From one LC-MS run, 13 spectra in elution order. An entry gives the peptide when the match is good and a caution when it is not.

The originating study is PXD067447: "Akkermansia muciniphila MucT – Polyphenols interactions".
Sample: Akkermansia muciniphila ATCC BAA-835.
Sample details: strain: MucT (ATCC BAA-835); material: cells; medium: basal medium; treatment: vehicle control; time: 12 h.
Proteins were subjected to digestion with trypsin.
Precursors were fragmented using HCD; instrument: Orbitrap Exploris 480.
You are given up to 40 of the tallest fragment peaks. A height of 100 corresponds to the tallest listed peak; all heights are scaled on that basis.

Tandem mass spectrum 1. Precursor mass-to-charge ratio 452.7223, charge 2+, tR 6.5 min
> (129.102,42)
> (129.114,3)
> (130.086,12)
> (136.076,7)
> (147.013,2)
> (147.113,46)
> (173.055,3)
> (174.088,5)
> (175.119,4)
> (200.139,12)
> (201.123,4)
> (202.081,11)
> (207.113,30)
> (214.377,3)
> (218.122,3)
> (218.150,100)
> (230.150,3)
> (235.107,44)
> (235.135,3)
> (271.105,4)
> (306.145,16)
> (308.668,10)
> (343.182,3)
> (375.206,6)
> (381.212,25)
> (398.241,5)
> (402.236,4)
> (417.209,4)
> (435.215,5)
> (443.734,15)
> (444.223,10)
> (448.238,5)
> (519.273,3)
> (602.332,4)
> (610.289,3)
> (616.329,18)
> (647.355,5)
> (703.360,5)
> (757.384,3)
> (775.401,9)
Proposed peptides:
#1 NSSPATKAE [very likely]
Modifications: none | Formula: C36H61N11O16 | Cleavages seen: 5 of 8 | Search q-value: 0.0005 | Neutral mass: 903.430 Da
Marked peaks:
mz,ion
448.238,y4
519.273,y5
616.329,y6
308.668,y6^2
703.360,y7
202.081,b2
757.384,b8
343.182,y7-18^2
271.105,b3-18
174.088,a2

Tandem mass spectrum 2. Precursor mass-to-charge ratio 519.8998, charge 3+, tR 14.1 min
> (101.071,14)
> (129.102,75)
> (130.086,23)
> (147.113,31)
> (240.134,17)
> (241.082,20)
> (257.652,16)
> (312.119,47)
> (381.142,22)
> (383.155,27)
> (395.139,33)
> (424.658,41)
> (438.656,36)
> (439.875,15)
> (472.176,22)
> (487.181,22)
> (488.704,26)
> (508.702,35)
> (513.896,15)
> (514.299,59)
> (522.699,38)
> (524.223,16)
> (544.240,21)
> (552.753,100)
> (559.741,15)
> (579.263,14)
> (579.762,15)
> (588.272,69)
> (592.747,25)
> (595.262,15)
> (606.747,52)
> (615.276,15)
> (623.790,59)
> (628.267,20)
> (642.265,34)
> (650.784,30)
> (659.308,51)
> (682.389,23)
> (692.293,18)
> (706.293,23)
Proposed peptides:
#1 NLDYGQCRDM(+15.99)AQK [very likely]
Modifications: oxidation on M10 | Formula: C62H100N20O23S2 | Cleavages seen: 3 of 12 | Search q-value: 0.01 | Neutral mass: 1556.678 Da
Marked peaks:
mz,ion
147.113,y1
606.747,b10^2
642.265,b11^2
706.293,b12^2
129.102,y1-18
130.086,y1-17
524.223,b9-18^2
513.896,parent-18^3
101.071,imm Q

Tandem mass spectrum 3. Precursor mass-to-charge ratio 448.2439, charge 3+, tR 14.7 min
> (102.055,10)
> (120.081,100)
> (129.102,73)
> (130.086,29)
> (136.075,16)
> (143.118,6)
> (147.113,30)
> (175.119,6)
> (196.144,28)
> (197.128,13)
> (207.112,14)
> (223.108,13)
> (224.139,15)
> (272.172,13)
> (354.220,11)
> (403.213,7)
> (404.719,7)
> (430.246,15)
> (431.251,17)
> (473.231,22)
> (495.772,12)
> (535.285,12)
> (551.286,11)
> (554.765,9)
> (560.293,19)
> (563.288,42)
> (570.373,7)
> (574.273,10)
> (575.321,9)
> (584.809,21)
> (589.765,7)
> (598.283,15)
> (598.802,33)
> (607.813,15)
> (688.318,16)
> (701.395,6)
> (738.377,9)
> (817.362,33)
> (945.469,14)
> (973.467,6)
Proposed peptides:
#1 RNNKEASLPWK [very likely]
Modifications: none | Formula: C59H95N19O17 | Cleavages seen: 4 of 10 | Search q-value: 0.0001 | Neutral mass: 1341.710 Da
Marked peaks:
mz,ion
147.113,y1
430.246,y3
272.172,y4^2
701.395,y6
598.802,b10^2
129.102,y1-18
130.086,y1-17
207.112,y3-17^2
584.809,y10-18^2
102.055,imm E
Likely co-fragmented peptide: FSYKENGNMPR [z=3] - y1 175.119, y3 403.213, y5 574.273, y6 688.318, y7 817.362

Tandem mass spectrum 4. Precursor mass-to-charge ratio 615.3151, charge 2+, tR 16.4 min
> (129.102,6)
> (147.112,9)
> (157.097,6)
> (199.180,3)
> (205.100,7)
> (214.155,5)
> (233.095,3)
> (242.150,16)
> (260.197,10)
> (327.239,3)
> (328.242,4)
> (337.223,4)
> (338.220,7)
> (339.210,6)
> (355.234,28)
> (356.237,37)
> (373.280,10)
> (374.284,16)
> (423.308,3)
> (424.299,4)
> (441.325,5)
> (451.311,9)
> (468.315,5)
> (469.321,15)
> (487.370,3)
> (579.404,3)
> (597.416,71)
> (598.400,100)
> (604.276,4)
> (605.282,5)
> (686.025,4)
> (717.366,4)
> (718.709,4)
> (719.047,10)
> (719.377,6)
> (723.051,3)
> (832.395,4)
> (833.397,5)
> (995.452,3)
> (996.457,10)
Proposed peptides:
#1 LLADHICSTEK [toss-up]
Neutral mass: 1228.616 Da
Marked peaks:
mz,ion
147.112,y1
129.102,y1-18
199.180,a2
Likely co-fragmented peptide: TMYDISNNNR [z=2] - b2 233.095, y5 604.276, y6 717.366, y7 832.395, y8 995.452

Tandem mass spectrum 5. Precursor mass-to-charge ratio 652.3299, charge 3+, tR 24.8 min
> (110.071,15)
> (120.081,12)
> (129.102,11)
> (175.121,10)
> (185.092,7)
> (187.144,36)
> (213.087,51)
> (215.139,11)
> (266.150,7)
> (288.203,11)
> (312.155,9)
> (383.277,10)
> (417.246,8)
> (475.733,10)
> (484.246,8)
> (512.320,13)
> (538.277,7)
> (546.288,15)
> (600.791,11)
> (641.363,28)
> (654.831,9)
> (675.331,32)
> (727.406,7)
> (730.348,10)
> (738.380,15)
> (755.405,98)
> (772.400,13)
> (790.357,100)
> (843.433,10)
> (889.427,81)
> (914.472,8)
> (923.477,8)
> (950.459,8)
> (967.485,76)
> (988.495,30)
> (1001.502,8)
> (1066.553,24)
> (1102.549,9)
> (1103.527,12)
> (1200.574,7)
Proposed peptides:
#1 RILEENPDVVDEEELR [near certain]
Modifications: none | Formula: C82H135N23O32 | Cleavages seen: 13 of 15 | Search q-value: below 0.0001 | Neutral mass: 1953.968 Da
Marked peaks:
mz,ion
175.121,y1
288.203,y2
417.246,y3
546.288,y4
675.331,y5
790.357,y6
889.427,y7
988.495,y8
1103.527,y9
1200.574,y10
600.791,y10^2
383.277,b3
512.320,b4
641.363,b5
755.405,b6
967.485,b8
484.246,b8^2
1066.553,b9
738.380,b6-17
950.459,b8-17
475.733,b8-17^2
727.406,a6
185.092,internal PD-28
213.087,internal PD
312.155,internal PDV
Likely co-fragmented peptide: TTTSALCAHLMR [z=2] - y6 730.348, y7 843.433, y8 914.472, y9 1001.502, y10 1102.549

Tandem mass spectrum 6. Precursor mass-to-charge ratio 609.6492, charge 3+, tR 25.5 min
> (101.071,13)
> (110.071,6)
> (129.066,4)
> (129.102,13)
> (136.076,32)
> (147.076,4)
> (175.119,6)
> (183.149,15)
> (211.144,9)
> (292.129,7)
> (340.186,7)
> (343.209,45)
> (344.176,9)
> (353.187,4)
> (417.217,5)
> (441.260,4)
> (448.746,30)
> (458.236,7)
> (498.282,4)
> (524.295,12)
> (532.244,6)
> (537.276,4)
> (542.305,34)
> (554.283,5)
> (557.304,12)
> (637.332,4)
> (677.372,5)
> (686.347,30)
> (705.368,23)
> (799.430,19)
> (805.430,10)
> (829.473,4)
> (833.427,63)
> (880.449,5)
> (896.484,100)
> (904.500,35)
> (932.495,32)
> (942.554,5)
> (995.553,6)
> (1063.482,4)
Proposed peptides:
#1 QHHFGIVQGSVYADLR [very likely]
Modifications: none | Formula: C82H123N25O23 | Cleavages seen: 4 of 15 | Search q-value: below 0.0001 | Neutral mass: 1825.926 Da
Marked peaks:
mz,ion
175.119,y1
637.332,y5
880.449,y8
554.283,y10^2
805.430,y7-18
532.244,b4-18
537.276,b10-18^2
101.071,a1
110.071,imm H
136.076,imm Y
Likely co-fragmented peptide: RVGGATYQVPLEVDPAR [z=3] - y3 343.209, b5 441.260, y4 458.236, b6 542.305, y5 557.304, y6 686.347, b7 705.368, y7 799.430, b8 833.427, y8 896.484, b9 932.495, y9 995.553

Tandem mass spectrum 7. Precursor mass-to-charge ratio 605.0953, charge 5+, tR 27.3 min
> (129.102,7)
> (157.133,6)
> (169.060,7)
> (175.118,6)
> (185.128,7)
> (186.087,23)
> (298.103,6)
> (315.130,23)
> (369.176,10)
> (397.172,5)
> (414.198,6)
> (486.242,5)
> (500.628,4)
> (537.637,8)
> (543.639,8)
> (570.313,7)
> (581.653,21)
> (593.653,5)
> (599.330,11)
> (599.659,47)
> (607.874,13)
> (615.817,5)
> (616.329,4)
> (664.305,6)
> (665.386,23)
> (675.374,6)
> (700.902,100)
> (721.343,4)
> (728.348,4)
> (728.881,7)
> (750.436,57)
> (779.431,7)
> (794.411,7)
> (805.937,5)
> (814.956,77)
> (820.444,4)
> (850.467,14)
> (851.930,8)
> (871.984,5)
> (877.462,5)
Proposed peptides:
#1 LSMRDPESDKYVGSPENWDKAEQALR [toss-up]
Neutral mass: 3020.440 Da
Marked peaks:
mz,ion
175.118,y1
616.329,y5
615.817,y10^2
486.242,y12^3

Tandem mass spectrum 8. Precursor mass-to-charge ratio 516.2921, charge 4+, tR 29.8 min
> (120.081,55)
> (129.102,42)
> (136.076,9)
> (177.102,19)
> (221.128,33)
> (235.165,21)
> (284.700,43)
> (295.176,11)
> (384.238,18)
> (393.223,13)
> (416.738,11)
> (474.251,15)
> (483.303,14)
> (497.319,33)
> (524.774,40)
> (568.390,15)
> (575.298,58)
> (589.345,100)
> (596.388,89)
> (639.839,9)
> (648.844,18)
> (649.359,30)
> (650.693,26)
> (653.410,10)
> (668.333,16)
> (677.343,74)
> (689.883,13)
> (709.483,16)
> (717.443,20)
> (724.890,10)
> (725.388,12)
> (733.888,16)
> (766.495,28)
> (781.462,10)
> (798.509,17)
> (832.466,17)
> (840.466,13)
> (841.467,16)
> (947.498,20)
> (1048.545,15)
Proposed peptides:
#1 INRIVIGFTTDDKPVFAR [near certain]
Modifications: none | Formula: C94H152N26O26 | Cleavages seen: 12 of 17 | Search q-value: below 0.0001 | Neutral mass: 2061.139 Da
Marked peaks:
mz,ion
393.223,y3
589.345,y5
295.176,y5^2
717.443,y6
832.466,y7
416.738,y7^2
947.498,y8
474.251,y8^2
1048.545,y9
524.774,y9^2
575.298,y10^2
677.343,y12^2
733.888,y13^2
384.238,b3
497.319,b4
596.388,b5
766.495,b7
668.333,y12-18^2
724.890,y13-18^2
568.390,a5
483.303,internal NRIV
120.081,imm F
725.388,y13-18^2 isotope

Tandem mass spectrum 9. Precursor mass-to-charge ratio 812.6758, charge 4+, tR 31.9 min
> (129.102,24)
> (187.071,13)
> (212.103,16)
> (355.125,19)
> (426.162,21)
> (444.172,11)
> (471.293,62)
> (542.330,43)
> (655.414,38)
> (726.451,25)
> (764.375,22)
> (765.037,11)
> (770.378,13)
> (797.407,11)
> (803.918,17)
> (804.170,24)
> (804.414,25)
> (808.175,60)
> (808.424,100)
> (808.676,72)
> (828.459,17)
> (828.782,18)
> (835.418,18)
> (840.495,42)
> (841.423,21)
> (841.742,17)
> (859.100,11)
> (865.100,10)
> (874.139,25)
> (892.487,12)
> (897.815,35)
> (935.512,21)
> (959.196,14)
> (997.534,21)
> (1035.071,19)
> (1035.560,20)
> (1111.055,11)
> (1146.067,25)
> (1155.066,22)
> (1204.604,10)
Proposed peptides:
#1 EGADAIAHGATGKGNDQVRFELAVNALAPNIK [very likely]
Modifications: none | Formula: C140H227N43O46 | Cleavages seen: 14 of 31 | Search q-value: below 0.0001 | Neutral mass: 3246.674 Da
Marked peaks:
mz,ion
471.293,y4
542.330,y5
655.414,y6
726.451,y7
840.495,y8
1035.071,y19^2
828.459,y24^3
874.139,y25^3
897.815,y26^3
935.512,y27^3
959.196,y28^3
997.534,y29^3
187.071,b2
444.172,b5
1155.066,b23^2
770.378,b23^3
1204.604,b24^2
841.423,b25^3
865.100,b26^3
129.102,y1-18
355.125,b4-18
426.162,b5-18
1146.067,b23-18^2
808.175,parent-18^4
808.424,parent-17^4
212.103,internal PN
808.676,parent-17^4 isotope

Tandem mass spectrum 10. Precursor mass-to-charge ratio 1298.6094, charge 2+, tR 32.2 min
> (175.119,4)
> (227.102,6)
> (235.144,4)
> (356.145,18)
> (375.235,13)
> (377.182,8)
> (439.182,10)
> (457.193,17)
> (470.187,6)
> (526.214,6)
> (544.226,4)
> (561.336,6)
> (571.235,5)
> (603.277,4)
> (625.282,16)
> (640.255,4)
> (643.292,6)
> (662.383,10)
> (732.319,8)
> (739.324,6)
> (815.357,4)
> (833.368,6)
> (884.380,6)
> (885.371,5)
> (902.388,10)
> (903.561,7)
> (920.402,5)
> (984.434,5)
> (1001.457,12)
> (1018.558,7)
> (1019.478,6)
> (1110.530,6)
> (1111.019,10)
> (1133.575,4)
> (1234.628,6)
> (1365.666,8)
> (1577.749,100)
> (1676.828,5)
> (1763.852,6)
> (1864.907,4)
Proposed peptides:
#1 VYNPEETSVPDMTDDQITSVSIR [near certain]
Modifications: none | Formula: C109H174N28O43S | Cleavages seen: 14 of 22 | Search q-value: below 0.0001 | Neutral mass: 2595.204 Da
Marked peaks:
mz,ion
175.119,y1
375.235,y3
561.336,y5
662.383,y6
1018.558,y9
1133.575,y10
1234.628,y11
1365.666,y12
1577.749,y14
1676.828,y15
1763.852,y16
1864.907,y17
1110.530,y20^2
377.182,b3
603.277,b5
732.319,b6
833.368,b7
920.402,b8
1019.478,b9
815.357,b7-18
902.388,b8-18
1001.457,b9-18
235.144,a2
227.102,internal PE
356.145,internal PEE
457.193,internal PEET
470.187,internal NPEE
544.226,internal PEETS
643.292,internal PEETSV

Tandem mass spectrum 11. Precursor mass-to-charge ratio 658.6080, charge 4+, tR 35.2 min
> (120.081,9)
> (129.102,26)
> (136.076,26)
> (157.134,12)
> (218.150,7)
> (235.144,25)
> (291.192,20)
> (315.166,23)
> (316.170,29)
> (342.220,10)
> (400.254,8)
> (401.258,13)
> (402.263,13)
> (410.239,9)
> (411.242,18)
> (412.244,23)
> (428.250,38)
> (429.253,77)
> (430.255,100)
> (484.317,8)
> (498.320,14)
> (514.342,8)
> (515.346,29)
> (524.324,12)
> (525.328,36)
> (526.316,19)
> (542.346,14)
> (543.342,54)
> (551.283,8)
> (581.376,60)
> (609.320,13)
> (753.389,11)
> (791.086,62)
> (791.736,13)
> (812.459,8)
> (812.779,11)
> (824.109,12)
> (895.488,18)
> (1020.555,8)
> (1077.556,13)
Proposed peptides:
#1 KPMTEEGKSLPWKFDYLPVIPR [toss-up]
Neutral mass: 2630.403 Da
Marked peaks:
mz,ion
484.317,y4
581.376,y5
291.192,y5^2
551.283,b10^2
120.081,imm F
136.076,imm Y

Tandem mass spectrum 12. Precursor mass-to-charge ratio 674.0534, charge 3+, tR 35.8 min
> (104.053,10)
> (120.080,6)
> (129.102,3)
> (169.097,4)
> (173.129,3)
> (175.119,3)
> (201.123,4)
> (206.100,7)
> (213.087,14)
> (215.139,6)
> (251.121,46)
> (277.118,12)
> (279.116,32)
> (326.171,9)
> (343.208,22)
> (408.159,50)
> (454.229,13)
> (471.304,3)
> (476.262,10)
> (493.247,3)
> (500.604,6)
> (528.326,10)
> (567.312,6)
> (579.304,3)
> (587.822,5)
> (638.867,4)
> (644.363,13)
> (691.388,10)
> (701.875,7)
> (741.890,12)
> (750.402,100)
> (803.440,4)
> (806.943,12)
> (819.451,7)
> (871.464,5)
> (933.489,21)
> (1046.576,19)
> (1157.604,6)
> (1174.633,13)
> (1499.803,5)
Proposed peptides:
#1 LLSPYVAPYDATSIRLLK [toss-up]
Neutral mass: 2019.138 Da
Marked peaks:
mz,ion
638.867,y11^2
129.102,y1-18
Likely co-fragmented peptide: MFEIPDIQLNQYGKPAR [z=3] - y1 175.119, b2 279.116, y3 343.208, b3 408.159, y4 471.304, y5 528.326, y6 691.388, y7 819.451, y8 933.489, y9 1046.576, y10 1174.633, y13 1499.803

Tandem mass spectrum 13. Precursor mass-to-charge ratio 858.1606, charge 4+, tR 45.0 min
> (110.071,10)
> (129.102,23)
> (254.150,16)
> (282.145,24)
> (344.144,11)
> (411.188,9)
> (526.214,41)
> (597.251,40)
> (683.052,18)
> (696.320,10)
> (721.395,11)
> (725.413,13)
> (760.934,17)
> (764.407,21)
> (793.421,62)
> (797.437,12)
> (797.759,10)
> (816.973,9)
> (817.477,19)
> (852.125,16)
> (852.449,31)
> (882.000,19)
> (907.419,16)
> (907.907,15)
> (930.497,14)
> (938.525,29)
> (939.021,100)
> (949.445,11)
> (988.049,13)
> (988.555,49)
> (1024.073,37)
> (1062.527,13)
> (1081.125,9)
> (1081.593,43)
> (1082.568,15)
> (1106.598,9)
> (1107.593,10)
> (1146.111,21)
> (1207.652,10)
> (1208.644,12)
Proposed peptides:
#1 HTQVAFFSQTHADDLDPDKTILECVEAAATR [toss-up]
Neutral mass: 3428.613 Da
Marked peaks:
mz,ion
949.445,y9
1062.527,y10
907.419,b16^2
110.071,imm H